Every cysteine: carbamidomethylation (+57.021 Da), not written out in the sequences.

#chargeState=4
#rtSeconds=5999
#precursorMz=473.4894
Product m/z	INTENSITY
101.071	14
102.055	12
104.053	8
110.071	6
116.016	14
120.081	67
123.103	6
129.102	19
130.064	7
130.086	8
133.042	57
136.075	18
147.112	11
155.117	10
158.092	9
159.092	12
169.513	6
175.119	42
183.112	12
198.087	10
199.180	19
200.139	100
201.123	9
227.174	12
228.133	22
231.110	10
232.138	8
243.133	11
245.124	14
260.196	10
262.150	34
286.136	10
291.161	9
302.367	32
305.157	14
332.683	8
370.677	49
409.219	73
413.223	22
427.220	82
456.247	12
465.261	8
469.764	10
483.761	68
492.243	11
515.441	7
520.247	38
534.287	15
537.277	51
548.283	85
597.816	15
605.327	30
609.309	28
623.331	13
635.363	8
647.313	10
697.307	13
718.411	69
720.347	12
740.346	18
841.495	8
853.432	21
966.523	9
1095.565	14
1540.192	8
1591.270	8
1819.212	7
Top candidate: SDRLHMLLEVCQFSR (prob. 99%)
Formula: C80H131N25O24S2
Backbone bonds with an ion: 10 of 14
Interpreted peaks:
- imm Q, 101.07
- imm E, 102.06
- imm M, 104.05
- imm H, 110.07
- imm F, 120.08
- imm C(cam), 133.04
- y1-NH3, 158.09
- y1, 175.12
- int LL-CO, 199.18
- int LL, 227.17
- int LE, 243.13
- y2-NH3, 245.12
- y2, 262.15
- b5++, 305.16
- b6++, 370.68
- y3, 409.22
- b7++, 427.22
- b8++, 483.76
- y4-NH3, 520.25
- y4, 537.28
- b9++, 548.28
- b10++, 597.82
- b5, 609.31
- y5, 697.31
- b6, 740.35
- b7, 853.43
- b8, 966.52
- b9, 1095.57

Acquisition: The study covers Mus musculus and Rattus norvegicus. The sample: material: brain membrane fraction; treatment: none (input membranes); method: Q Exactive HF-X, HCD top25. Digestion enzyme: trypsin. Peptides were fragmented with HCD.